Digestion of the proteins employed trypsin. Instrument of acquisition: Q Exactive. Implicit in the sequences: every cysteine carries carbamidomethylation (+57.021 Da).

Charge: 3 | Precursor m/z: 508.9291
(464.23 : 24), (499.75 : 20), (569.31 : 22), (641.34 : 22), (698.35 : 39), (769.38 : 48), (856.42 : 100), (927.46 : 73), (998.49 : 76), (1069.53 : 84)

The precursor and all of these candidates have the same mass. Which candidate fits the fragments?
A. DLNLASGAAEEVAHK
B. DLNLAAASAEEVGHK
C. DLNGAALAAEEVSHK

B (DLNLAAASAEEVGHK). Count of matched b and y ions: 3 for A, 9 for B and 0 for C.

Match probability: 99%
Marked peaks: 464.23 = y9^2, 499.75 = y10^2, 569.31 = y5, 698.35 = y6, 769.38 = y7, 856.42 = y8, 927.46 = y9, 998.49 = y10, 1069.53 = y11